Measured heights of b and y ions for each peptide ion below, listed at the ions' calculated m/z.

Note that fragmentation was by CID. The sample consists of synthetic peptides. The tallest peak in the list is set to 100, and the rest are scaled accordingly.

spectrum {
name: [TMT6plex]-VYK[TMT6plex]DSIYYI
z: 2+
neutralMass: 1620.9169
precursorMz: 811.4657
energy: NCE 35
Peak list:
(329.239, 5) b1+
(482.797, 74) b4++
(492.302, 2) b2+
(526.313, 21) b5++
(582.855, 53) b6++
(664.387, 92) b7++
(745.918, 100) b8++
(849.560, 1) b3+
(964.587, 5) b4+
(1051.619, 2) b5+
(1130.630, 3) y7+
(1164.703, 6) b6+
(1293.693, 8) y8+
(1327.766, 3) b7+
}

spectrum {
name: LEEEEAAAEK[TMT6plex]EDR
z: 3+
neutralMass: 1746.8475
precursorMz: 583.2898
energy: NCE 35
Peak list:
(243.134, 11) b2+
(290.146, 1) y2+
(372.177, 2) b3+
(388.727, 4) y4++
(419.188, 3) y3+
(453.248, 7) y5++
(488.767, 14) y6++
(501.219, 4) b4+
(524.285, 16) y7++
(559.804, 18) y8++
(624.325, 13) y9++
(630.262, 2) b5+
(665.340, 2) b10++
(688.846, 19) y10++
(701.299, 3) b6+
(729.862, 2) b11++
(753.368, 100) y11++
(772.336, 3) b7+
(787.375, 3) b12++
(817.889, 11) y12++
(843.373, 2) b8+
}

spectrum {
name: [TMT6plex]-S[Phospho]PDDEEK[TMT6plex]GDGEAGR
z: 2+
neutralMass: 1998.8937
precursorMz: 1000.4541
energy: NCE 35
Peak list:
(303.178, 6) y3+
(397.169, 14) b1+
(432.220, 2) y4+
(489.242, 95) y5+
(509.778, 3) y8++
(604.269, 2) y6+
(609.248, 31) b3+
(638.820, 7) y10++
(661.290, 7) y7+
(670.313, 3) b7++
(696.334, 11) y11++
(698.824, 1) b8++
(724.275, 43) b4+
(756.337, 10) b9++
(784.848, 3) b10++
(802.373, 33) y13++
(849.369, 2) b11++
(853.318, 8) b5+
(913.398, 6) b13++
(982.360, 100) b6+
(1018.548, 18) y8+
(1147.590, 13) y9+
(1276.633, 63) y10+
(1339.618, 4) b7+
(1391.660, 46) y11+
(1396.640, 2) b8+
(1511.667, 53) b9+
(1568.688, 1) b10+
(1603.740, 24) y13+
(1697.731, 5) b11+
(1825.789, 2) b13+
}

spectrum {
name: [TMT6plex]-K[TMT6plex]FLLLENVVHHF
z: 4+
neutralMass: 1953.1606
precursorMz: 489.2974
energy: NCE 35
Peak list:
(270.140, 5) y4++
(294.218, 2) b1++
(303.145, 10) y2+
(319.674, 2) y5++
(376.696, 7) y6++
(424.294, 16) b3++
(440.204, 21) y3+
(441.217, 6) y7++
(480.836, 52) b4++
(537.378, 52) b5++
(539.273, 40) y4+
(551.348, 2) b10+++
(597.034, 21) b11+++
(601.899, 57) b6++
(638.341, 8) y5+
(658.921, 100) b7++
(708.455, 29) b8++
(752.384, 4) y6+
(757.989, 2) b9++
(826.519, 3) b10++
(881.426, 1) y7+
}

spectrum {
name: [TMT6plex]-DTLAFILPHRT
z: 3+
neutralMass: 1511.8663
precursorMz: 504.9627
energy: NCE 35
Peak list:
(255.643, 25) y4++
(276.167, 7) y2+
(312.185, 27) y5++
(368.727, 10) y6++
(413.226, 11) y3+
(442.261, 17) y7++
(446.245, 4) b2+
(477.780, 6) y8++
(510.278, 88) y4+
(559.329, 8) b3+
(619.361, 6) b9++
(623.362, 32) y5+
(630.366, 33) b4+
(736.446, 7) y6+
(777.434, 100) b5+
(890.518, 79) b6+
(1003.603, 8) b7+
}

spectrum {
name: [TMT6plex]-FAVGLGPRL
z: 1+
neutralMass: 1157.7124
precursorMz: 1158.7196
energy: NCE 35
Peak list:
(377.239, 14) b1+
(385.256, 3) y3+
(442.277, 5) y4+
(448.276, 41) b2+
(547.344, 65) b3+
(555.361, 4) y5+
(604.366, 77) b4+
(612.383, 10) y6+
(711.451, 7) y7+
(717.450, 87) b5+
(774.471, 70) b6+
(782.488, 8) y8+
(871.524, 3) b7+
(1027.625, 100) b8+
}

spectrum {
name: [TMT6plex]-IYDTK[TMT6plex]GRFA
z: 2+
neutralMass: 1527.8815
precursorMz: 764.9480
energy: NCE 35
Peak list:
(343.254, 20) b1+
(393.224, 2) y3+
(404.256, 1) y5++
(450.246, 8) y4+
(454.779, 40) y6++
(506.318, 10) b2+
(512.293, 1) y7++
(568.839, 1) b6++
(593.825, 5) y8++
(621.345, 100) b3+
(720.424, 3) b8++
(722.392, 48) b4+
(807.504, 4) y5+
(908.552, 70) y6+
(1023.578, 7) y7+
(1079.650, 1) b5+
(1136.672, 2) b6+
(1186.642, 7) y8+
}

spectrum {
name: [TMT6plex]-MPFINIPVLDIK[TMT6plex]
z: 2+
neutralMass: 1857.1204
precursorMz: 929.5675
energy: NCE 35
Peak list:
(361.211, 19) b1+
(376.276, 13) y1+
(458.263, 1) b2+
(489.360, 55) y2+
(604.387, 11) y3+
(605.332, 12) b3+
(627.405, 1) y9++
(717.471, 10) y4+
(718.416, 20) b4+
(749.466, 10) y11++
(816.539, 4) y5+
(832.459, 53) b5+
(913.592, 100) y6+
(945.543, 32) b6+
(1026.676, 13) y7+
(1140.719, 23) y8+
(1141.664, 16) b8+
(1253.803, 5) y9+
(1254.748, 7) b9+
(1369.775, 36) b10+
(1400.871, 2) y10+
(1482.859, 6) b11+
(1497.924, 36) y11+
}

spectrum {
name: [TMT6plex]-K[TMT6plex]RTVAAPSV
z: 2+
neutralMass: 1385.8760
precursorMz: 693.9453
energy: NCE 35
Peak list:
(302.171, 7) y3+
(373.208, 1) y4+
(400.735, 2) y8++
(472.326, 4) b4++
(507.845, 19) b5++
(543.314, 29) y6+
(587.428, 2) b1+
(591.890, 8) b7++
(635.406, 19) b8++
(644.361, 100) y7+
(743.529, 1) b2+
(800.462, 2) y8+
(943.645, 1) b4+
(1014.682, 3) b5+
(1085.719, 11) b6+
}